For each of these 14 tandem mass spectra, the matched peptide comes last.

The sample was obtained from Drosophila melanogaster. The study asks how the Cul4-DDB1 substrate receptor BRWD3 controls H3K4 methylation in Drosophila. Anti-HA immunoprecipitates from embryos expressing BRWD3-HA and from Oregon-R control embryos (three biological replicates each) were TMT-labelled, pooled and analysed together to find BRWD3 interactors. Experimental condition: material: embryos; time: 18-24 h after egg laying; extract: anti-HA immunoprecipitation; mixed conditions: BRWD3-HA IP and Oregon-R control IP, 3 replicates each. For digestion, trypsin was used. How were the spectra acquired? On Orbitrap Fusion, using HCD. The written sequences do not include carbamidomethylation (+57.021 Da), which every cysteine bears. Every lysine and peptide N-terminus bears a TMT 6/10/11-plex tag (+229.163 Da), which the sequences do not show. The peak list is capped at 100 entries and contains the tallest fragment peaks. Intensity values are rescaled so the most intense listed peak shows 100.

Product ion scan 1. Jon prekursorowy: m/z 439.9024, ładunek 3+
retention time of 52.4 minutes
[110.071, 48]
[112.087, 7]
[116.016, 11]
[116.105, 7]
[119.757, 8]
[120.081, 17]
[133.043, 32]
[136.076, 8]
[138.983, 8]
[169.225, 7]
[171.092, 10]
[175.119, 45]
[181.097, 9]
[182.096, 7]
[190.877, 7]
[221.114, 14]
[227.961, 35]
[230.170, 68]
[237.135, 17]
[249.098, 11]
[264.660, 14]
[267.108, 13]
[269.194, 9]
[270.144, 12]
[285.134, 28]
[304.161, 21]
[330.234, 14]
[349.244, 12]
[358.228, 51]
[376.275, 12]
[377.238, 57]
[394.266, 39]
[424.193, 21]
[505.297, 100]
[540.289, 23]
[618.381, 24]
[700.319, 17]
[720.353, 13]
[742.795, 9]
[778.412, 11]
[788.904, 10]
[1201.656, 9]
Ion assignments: {"y1": 175.119, "y2": 304.161, "y3²⁺": 221.114, "y4": 540.289, "y5": 700.319, "b1": 377.238, "b2": 505.297, "b3": 618.381, "b4": 778.412, "y3-NH3": 424.193, "a1": 349.244, "internal-VH": 237.135, "internal-HE-H2O": 249.098, "internal-HE": 267.108, "Imm-H": 110.071, "Imm-R-NH3": 112.087, "Imm-F": 120.081, "Imm-C(cam)": 133.043, "tag ion": 230.170}
Likeliest peptide: FQLCVHER
Assignment confidence: 99%
Precursor mass error: -0.7 ppm
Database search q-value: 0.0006
Protein: Protein toll (Tl, P08953)
Organism: Drosophila melanogaster
Neutral mass: 1316.685 Da

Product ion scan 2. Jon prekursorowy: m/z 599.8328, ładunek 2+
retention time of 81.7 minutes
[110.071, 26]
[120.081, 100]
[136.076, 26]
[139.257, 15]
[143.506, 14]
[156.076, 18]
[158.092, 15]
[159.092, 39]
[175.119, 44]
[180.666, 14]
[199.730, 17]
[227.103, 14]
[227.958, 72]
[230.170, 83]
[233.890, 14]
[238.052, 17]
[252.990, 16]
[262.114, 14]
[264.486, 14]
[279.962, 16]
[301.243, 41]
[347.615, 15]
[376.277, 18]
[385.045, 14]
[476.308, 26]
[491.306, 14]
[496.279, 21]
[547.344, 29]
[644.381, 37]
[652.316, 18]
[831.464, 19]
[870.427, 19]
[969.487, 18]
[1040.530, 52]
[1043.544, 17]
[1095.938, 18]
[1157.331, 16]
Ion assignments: {"y1": 175.119, "y5": 652.316, "y7": 870.427, "b2": 476.308, "b3": 547.344, "y1-NH3": 158.092, "a1": 301.243, "Imm-F": 120.081, "Imm-W": 159.092, "tag ion": 230.170}
Likeliest peptide: VFAWGSFR
Assignment confidence: 95%
Precursor mass error: +1.1 ppm
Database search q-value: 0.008
Protein: Regulator of chromosome condensation (Rcc1, P25171)
Organism: Drosophila melanogaster
Neutral mass: 1197.651 Da

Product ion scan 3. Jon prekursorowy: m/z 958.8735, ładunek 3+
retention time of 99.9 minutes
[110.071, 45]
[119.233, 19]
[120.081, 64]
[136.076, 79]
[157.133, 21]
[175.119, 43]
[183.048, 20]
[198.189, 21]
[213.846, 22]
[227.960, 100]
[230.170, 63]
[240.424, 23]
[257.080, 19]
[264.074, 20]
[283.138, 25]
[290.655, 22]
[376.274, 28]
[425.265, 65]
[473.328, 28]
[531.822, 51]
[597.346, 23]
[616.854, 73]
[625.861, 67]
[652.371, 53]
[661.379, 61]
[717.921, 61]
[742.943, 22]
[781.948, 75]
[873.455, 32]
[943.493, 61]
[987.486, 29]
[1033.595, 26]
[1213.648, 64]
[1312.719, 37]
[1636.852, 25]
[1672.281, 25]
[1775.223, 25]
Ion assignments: {"y1": 175.119, "y8": 987.486, "y10": 1213.648, "y11": 1312.719, "b3²⁺": 425.265, "b5²⁺": 531.822, "b7²⁺": 625.861, "b8²⁺": 661.379, "b9²⁺": 717.921, "b10²⁺": 781.948, "b7-H2O²⁺": 616.854, "b8-H2O²⁺": 652.371, "Imm-F": 120.081, "tag ion": 230.170}
Likeliest peptide: KFDVNTSAIQVLIDQVNNLER
Assignment confidence: 90%
Precursor mass error: -1.0 ppm
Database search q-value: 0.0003
Protein: Clathrin heavy chain (Chc, P29742)
Organism: Drosophila melanogaster
Neutral mass: 2873.599 Da

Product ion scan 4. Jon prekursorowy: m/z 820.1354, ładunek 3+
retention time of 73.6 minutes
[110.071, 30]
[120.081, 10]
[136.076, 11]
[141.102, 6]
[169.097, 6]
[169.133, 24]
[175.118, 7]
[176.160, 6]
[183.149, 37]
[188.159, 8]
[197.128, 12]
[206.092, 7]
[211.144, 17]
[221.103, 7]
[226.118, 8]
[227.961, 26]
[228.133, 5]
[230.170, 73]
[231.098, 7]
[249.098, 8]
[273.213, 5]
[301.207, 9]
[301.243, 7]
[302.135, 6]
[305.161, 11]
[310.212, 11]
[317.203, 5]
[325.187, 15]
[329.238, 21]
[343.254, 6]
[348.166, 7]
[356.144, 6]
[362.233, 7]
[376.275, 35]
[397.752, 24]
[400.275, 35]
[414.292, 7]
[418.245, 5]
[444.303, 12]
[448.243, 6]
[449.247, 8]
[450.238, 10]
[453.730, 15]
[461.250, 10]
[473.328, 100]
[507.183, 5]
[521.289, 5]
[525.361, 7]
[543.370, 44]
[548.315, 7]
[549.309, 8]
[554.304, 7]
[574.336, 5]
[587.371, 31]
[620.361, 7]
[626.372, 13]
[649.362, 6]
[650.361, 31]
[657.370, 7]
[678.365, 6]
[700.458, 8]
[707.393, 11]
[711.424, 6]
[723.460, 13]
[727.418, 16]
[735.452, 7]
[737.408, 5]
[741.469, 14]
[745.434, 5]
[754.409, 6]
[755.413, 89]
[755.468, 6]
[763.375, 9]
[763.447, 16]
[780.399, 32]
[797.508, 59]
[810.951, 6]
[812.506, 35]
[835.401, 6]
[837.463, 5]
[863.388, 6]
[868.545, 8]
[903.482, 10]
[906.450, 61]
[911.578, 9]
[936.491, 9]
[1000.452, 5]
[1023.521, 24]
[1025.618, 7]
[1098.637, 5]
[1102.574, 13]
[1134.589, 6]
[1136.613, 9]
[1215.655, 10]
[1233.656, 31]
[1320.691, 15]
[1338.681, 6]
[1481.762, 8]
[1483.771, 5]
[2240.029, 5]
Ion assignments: {"y1": 175.118, "y4": 554.304, "y6": 780.399, "y8": 936.491, "y9": 1023.521, "y10": 1136.613, "y11": 1233.656, "y12": 1320.691, "b1": 343.254, "b2": 444.303, "b3": 543.370, "b5": 741.469, "b6": 812.506, "b7": 911.578, "b8": 1025.618, "y6-NH3": 763.375, "y11-H2O": 1215.655, "b3-H2O": 525.361, "b5-H2O": 723.460, "internal-PEE": 356.144, "Imm-H": 110.071, "tag ion": 230.170}
Likeliest peptide: ITVPTAVNLSPISGVPEEHIR
Assignment confidence: 99%
Precursor mass error: +2.0 ppm
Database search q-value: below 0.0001
Protein: NADH dehydrogenase [ubiquinone] iron-sulfur protein 4, mitochondrial (ND-18, Q9VWI0)
Organism: Drosophila melanogaster
Neutral mass: 2457.384 Da

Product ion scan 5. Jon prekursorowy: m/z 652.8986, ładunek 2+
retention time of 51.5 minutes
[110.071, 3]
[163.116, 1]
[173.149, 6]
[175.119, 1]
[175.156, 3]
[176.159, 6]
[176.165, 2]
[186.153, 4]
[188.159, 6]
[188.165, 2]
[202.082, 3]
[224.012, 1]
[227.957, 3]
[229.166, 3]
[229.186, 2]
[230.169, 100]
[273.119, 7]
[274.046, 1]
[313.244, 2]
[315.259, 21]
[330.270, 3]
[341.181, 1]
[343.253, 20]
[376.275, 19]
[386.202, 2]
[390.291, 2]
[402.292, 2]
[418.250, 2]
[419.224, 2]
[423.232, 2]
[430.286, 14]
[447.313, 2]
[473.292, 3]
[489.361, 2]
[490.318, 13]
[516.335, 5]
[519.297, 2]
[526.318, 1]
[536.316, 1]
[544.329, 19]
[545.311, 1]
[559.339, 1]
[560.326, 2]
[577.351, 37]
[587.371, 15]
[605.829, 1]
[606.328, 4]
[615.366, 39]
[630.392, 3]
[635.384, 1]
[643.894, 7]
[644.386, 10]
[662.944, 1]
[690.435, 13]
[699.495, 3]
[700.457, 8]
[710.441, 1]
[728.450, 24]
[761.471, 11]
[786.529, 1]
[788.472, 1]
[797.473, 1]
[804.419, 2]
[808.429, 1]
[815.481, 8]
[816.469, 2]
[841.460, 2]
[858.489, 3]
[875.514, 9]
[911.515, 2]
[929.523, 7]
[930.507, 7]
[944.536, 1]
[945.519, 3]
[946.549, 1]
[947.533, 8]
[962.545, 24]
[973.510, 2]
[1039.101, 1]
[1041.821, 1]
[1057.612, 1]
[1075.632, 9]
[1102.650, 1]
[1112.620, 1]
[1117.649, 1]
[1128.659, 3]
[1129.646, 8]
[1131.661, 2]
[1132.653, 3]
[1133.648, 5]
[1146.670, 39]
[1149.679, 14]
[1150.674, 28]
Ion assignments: {"y1": 376.275, "y2": 490.318, "y3": 577.351, "y4": 690.435, "y5": 761.471, "y6": 875.514, "y7": 962.545, "b1": 343.253, "b2": 430.286, "b3": 544.329, "b4": 615.366, "b5": 728.450, "b6": 815.481, "b7": 929.523, "y2-NH3": 473.292, "y3-H2O": 559.339, "y3-NH3": 560.326, "y6-NH3": 858.489, "y7-H2O": 944.536, "y7-NH3": 945.519, "b3-H2O": 526.318, "b5-H2O": 710.441, "b6-H2O": 797.473, "b7-H2O": 911.515, "a1": 315.259, "a2": 402.292, "a3": 516.335, "a4": 587.371, "a5": 700.457, "p-H2O²⁺": 643.894, "p-NH3²⁺": 644.386, "internal-SN": 202.082, "internal-SNA": 273.119, "internal-SNAI": 386.202, "tag ion": 230.169}
Likeliest peptide: LSNAISNK
Assignment confidence: 99%
Precursor mass error: -3.0 ppm
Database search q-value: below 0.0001
Protein: Vinculin (Vinc, O46037)
Organism: Drosophila melanogaster
Neutral mass: 1303.783 Da

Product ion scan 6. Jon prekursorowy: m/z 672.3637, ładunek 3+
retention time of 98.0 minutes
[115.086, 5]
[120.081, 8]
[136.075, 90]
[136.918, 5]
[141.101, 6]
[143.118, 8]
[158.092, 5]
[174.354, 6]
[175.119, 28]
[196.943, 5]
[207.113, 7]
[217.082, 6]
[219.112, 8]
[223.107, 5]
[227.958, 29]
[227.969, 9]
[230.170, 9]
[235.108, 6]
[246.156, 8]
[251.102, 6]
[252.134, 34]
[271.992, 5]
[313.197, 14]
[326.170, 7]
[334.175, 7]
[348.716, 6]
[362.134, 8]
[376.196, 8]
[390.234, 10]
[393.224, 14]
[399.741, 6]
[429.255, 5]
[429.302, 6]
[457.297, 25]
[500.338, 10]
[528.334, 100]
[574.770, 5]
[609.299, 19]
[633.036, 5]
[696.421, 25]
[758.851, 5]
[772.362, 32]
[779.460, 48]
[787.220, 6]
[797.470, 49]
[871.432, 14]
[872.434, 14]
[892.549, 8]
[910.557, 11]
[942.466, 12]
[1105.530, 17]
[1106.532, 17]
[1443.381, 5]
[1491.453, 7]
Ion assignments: {"y1": 175.119, "y2": 246.156, "y3": 393.224, "y5": 609.299, "y6": 772.362, "y7": 871.432, "y8": 942.466, "y9": 1105.530, "b3": 457.297, "b4": 528.334, "b6": 696.421, "b7": 797.470, "b8": 910.557, "y1-NH3": 158.092, "y3-NH3": 376.196, "b7-H2O": 779.460, "b8-H2O": 892.549, "a3": 429.302, "a4": 500.338, "internal-YA-CO": 207.113, "internal-SE": 217.082, "internal-FA": 219.112, "internal-YS-CO": 223.107, "internal-YA": 235.108, "internal-YS": 251.102, "internal-YAV": 334.175, "Imm-F": 120.081, "Imm-Y": 136.075, "tag ion": 230.170, "y7+i": 872.434, "y9+i": 1106.532}
Likeliest peptide: VGAAPATLYAVYSEFAR
Assignment confidence: 99%
Precursor mass error: -1.7 ppm
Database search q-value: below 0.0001
Protein: Not1, isoform H (Not1, A0A0B4LEZ3)
Organism: Drosophila melanogaster
Neutral mass: 2014.069 Da

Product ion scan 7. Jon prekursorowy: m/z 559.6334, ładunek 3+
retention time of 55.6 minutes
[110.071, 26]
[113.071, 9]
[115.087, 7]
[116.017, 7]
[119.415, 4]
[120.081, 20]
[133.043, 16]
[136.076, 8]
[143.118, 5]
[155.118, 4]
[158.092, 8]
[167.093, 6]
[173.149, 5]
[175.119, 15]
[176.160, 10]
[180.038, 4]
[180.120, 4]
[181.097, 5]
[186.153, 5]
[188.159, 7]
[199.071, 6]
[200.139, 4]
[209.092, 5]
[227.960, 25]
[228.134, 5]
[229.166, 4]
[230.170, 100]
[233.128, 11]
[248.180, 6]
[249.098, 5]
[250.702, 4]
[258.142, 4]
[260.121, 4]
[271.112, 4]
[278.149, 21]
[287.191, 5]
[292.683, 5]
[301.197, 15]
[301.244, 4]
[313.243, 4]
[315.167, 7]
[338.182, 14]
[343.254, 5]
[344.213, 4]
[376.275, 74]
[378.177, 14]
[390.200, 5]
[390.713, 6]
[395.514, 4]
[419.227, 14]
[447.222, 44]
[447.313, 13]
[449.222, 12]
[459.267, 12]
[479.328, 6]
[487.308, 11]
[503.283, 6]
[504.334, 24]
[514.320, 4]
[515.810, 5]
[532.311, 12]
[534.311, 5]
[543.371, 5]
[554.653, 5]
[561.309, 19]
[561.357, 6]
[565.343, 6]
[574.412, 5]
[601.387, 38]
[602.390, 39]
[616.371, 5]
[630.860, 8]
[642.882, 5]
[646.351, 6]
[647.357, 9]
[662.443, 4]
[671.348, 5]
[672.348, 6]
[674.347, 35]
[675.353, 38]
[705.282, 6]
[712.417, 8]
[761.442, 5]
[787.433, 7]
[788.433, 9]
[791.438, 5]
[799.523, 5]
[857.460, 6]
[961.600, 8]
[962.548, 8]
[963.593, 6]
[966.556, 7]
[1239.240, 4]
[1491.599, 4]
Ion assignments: {"y1": 376.275, "y2": 504.334, "y3": 601.387, "y3²⁺": 301.197, "b1": 287.191, "b2": 447.222, "b4": 674.347, "b5": 787.433, "y2-NH3": 487.308, "y3-NH3²⁺": 292.683, "y4-H2O": 712.417, "a2": 419.227, "a3": 532.311, "a4": 646.351, "Imm-C(cam)": 133.043, "tag ion": 230.170}
Likeliest peptide: GCLNLCEPQK
Assignment confidence: 99%
Precursor mass error: -0.5 ppm
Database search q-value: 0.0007
Neutral mass: 1675.878 Da

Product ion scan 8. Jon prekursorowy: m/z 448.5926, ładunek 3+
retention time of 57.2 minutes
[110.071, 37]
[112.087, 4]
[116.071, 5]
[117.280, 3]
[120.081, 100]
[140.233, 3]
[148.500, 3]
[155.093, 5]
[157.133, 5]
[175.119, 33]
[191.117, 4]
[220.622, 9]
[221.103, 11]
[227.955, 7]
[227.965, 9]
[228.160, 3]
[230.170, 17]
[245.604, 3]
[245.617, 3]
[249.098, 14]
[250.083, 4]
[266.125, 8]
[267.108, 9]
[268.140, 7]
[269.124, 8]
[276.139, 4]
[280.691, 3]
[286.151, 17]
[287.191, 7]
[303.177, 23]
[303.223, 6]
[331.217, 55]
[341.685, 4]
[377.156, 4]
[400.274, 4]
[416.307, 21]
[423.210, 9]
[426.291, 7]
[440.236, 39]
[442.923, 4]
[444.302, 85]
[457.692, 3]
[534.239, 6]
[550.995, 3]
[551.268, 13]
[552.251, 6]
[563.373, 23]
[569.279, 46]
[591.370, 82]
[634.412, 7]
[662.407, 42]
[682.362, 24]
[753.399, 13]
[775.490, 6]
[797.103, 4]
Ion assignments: {"y1": 175.119, "y2": 303.177, "y3": 440.236, "y3²⁺": 220.622, "y4": 569.279, "y5": 682.362, "y5²⁺": 341.685, "y6": 753.399, "b1": 331.217, "b2": 444.302, "b3": 591.370, "b4": 662.407, "b5": 775.490, "y2-NH3": 286.151, "y3-NH3": 423.210, "y4-H2O": 551.268, "y4-NH3": 552.251, "y4-H2O²⁺": 276.139, "b2-H2O": 426.291, "a1": 303.223, "a2": 416.307, "a3": 563.373, "a4": 634.412, "internal-EH-H2O": 249.098, "internal-HQ": 266.125, "internal-EH": 267.108, "Imm-H": 110.071, "Imm-R-NH3": 112.087, "Imm-F": 120.081, "tag ion": 230.170}
Likeliest peptide: TLFALEHQR
Assignment confidence: 99%
Precursor mass error: -0.0 ppm
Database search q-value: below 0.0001
Protein: Unconventional myosin ID (Myo31DF, Q23978)
Organism: Drosophila melanogaster
Neutral mass: 1342.756 Da

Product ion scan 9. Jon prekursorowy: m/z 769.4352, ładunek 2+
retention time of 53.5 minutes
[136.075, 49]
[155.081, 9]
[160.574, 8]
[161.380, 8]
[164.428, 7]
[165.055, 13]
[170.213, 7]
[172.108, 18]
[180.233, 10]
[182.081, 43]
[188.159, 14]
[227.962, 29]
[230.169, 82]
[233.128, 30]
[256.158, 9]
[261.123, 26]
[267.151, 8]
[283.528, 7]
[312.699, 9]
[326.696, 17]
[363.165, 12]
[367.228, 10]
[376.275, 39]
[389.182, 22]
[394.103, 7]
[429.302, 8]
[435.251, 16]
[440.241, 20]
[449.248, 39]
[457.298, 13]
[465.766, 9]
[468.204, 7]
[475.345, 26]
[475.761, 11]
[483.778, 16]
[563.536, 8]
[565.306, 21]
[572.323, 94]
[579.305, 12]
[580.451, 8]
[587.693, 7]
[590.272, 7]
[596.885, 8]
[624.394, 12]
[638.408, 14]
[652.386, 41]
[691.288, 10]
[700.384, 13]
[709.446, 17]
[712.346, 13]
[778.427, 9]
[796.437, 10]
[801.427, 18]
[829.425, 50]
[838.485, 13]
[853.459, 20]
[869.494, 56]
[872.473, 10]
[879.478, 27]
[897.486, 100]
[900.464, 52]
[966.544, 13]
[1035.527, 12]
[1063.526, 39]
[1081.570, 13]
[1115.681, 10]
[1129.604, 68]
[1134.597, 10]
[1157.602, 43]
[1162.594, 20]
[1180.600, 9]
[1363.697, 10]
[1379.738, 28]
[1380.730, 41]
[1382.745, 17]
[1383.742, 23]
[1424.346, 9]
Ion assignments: {"y1": 376.275, "y2": 475.345, "y3": 638.408, "y4": 709.446, "y5": 838.485, "y6": 966.544, "y6²⁺": 483.778, "y7": 1081.570, "b3": 457.298, "b4": 572.323, "b5": 700.384, "b6": 829.425, "b7": 900.464, "b8": 1063.526, "b9": 1162.594, "a3": 429.302, "a6": 801.427, "a7": 872.473, "a8": 1035.527, "a9": 1134.597, "Imm-Y": 136.075, "tag ion": 230.169}
Likeliest peptide: GGLDQEAYVK
Assignment confidence: 99%
Precursor mass error: +0.3 ppm
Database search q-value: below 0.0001
Protein: RE01652p (Dmel\CG12171, Q9VNF3)
Organism: Drosophila melanogaster
Neutral mass: 1536.856 Da

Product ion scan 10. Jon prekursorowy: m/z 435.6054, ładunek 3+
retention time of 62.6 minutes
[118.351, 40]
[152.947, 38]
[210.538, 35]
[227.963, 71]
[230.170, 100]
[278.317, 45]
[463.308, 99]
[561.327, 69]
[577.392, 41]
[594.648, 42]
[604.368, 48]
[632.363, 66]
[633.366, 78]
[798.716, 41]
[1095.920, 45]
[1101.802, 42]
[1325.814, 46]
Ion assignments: {"y2": 463.308, "b3": 561.327, "b4": 632.363, "a4": 604.368, "tag ion": 230.170}
Likeliest peptide: LMSAPLSK
Assignment confidence: 90%
Precursor mass error: +0.3 ppm
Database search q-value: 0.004
Neutral mass: 1303.794 Da

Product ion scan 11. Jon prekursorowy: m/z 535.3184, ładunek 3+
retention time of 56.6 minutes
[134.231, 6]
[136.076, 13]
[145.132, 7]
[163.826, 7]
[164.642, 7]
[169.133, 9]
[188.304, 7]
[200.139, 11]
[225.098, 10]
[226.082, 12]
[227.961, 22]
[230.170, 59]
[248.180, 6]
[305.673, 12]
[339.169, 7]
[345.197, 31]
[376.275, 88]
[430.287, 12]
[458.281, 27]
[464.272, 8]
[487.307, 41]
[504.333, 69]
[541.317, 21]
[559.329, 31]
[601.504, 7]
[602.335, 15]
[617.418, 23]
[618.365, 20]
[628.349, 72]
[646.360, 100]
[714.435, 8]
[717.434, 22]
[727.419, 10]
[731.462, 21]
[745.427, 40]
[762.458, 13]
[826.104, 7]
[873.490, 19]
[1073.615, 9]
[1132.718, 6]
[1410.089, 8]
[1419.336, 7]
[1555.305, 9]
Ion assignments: {"y1": 376.275, "y2": 504.333, "y3": 617.418, "y4": 731.462, "b1": 345.197, "b2": 458.281, "b3": 559.329, "b4": 646.360, "b5": 745.427, "b6": 873.490, "y2-NH3": 487.307, "y4-NH3": 714.435, "b3-H2O": 541.317, "b4-H2O": 628.349, "b5-H2O": 727.419, "a2": 430.287, "a4": 618.365, "a5": 717.434, "tag ion": 230.170}
Likeliest peptide: DLTSVQNLQK
Assignment confidence: 99%
Precursor mass error: -0.8 ppm
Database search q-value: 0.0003
Protein: Spectrin alpha chain (alpha-Spec, P13395)
Organism: Drosophila melanogaster
Neutral mass: 1602.933 Da

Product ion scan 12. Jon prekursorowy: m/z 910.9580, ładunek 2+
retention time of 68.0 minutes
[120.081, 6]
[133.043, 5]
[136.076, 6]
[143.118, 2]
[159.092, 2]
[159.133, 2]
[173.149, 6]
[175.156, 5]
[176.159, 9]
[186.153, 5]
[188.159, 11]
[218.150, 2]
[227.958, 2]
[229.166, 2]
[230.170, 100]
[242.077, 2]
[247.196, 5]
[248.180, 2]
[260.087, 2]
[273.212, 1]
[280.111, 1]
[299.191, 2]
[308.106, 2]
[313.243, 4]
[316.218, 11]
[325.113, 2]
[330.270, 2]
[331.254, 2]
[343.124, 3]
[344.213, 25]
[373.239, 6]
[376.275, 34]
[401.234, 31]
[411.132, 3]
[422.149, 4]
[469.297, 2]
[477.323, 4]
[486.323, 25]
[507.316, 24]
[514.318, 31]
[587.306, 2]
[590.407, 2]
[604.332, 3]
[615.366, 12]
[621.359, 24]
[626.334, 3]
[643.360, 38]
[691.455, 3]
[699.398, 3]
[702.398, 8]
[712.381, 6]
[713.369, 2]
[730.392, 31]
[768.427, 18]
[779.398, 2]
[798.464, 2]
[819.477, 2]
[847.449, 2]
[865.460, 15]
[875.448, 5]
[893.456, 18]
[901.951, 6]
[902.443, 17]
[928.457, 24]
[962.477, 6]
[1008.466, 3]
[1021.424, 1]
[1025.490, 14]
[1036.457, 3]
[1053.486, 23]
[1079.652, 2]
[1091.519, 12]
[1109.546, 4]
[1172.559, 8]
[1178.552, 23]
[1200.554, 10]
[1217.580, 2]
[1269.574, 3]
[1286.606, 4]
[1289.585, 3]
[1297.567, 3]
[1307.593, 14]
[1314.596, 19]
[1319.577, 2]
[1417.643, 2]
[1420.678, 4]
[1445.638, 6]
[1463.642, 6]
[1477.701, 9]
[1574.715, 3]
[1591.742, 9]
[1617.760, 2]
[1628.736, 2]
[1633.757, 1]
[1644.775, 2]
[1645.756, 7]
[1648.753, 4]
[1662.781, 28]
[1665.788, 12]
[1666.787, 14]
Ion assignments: {"y1": 376.275, "y2": 507.316, "y3": 621.359, "y4": 768.427, "y5": 928.457, "y6": 1091.519, "y7": 1178.552, "y8": 1307.593, "y9": 1420.678, "y10": 1477.701, "b1": 344.213, "b2": 401.234, "b3": 514.318, "b4": 643.360, "b5": 730.392, "b6": 893.456, "b7": 1053.486, "b8": 1200.554, "b9": 1314.596, "b10": 1445.638, "y3-NH3": 604.332, "y8-H2O": 1289.585, "b4-NH3": 626.334, "b5-H2O": 712.381, "b5-NH3": 713.369, "b6-H2O": 875.448, "b7-NH3": 1036.457, "b9-NH3": 1297.567, "a1": 316.218, "a2": 373.239, "a3": 486.323, "a4": 615.366, "a5": 702.398, "a6": 865.460, "a7": 1025.490, "a8": 1172.559, "a9": 1286.606, "a10": 1417.643, "p-H2O²⁺": 901.951, "p-NH3²⁺": 902.443, "internal-CF-CO": 280.111, "internal-CF": 308.106, "internal-SYC": 411.132, "internal-CFN": 422.149, "Imm-F": 120.081, "Imm-C(cam)": 133.043, "Imm-Y": 136.076, "tag ion": 230.170}
Likeliest peptide: NGLESYCFNMK
Assignment confidence: 99%
Precursor mass error: +0.6 ppm
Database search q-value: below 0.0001
Protein: Heat shock 70 kDa protein cognate 4 (Hsc70-4, P11147)
Organism: Drosophila melanogaster
Neutral mass: 1819.901 Da

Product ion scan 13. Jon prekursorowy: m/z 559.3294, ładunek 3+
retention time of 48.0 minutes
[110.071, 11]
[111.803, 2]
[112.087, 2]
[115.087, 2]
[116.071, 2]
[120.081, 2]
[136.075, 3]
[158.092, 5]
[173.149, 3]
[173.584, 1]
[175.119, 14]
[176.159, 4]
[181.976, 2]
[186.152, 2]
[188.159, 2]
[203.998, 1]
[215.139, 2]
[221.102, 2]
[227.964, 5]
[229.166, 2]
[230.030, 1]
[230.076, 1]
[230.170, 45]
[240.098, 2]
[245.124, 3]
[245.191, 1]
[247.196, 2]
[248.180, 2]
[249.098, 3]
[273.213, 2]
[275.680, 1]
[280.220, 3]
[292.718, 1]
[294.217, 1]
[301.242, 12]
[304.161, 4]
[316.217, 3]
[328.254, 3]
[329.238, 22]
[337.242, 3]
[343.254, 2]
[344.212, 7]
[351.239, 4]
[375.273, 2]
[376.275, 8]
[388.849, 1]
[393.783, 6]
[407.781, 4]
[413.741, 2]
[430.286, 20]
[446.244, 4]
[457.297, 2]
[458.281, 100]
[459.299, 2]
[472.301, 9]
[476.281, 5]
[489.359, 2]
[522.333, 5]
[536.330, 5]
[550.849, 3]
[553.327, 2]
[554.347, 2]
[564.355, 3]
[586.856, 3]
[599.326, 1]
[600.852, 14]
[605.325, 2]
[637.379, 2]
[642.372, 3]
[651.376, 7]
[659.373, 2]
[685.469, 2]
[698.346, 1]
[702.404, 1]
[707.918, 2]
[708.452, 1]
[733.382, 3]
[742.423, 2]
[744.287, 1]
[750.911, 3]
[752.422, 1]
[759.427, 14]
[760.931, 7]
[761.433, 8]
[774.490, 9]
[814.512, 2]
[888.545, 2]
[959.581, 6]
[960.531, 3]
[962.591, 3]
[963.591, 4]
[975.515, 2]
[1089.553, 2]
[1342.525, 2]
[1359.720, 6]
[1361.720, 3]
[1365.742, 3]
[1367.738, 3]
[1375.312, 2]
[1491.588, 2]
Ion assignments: {"y1": 175.119, "y4": 476.281, "y5": 605.325, "y6": 733.382, "y8": 975.515, "y9": 1089.553, "b1²⁺": 294.217, "b2²⁺": 351.239, "b3²⁺": 407.781, "b4²⁺": 472.301, "b5²⁺": 536.330, "b6²⁺": 600.852, "b7²⁺": 651.376, "b8²⁺": 707.918, "y1-NH3": 158.092, "y2-NH3": 245.124, "b7-H2O²⁺": 642.372, "b9-H2O²⁺": 742.423, "p-H2O³⁺": 553.327, "Imm-R-NH3": 112.087, "tag ion": 230.170}
Likeliest peptide: KNLEQETLSR
Assignment confidence: 99%
Precursor mass error: -0.4 ppm
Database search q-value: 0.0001
Protein: Lamin Dm0 (Lam, P08928)
Organism: Drosophila melanogaster
Neutral mass: 1674.966 Da

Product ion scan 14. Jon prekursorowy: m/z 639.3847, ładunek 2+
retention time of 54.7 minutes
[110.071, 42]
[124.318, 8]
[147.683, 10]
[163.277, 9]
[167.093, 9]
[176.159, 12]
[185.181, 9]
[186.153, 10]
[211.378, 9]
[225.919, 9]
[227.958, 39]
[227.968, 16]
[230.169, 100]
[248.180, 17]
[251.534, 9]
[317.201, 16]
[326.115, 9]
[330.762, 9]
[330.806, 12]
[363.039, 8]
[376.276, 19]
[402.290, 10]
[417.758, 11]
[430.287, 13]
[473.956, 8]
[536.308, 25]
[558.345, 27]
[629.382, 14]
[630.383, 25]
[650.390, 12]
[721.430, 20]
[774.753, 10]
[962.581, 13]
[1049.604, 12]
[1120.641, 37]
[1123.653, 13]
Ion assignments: {"y1": 376.276, "y2": 536.308, "b1": 317.201, "b2": 430.287, "b3": 558.345, "b4": 629.382, "a2": 402.290, "p-H2O²⁺": 630.383, "tag ion": 230.169}
Likeliest peptide: SLQAICK
Assignment confidence: 99%
Precursor mass error: -2.4 ppm
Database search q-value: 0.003
Neutral mass: 1276.755 Da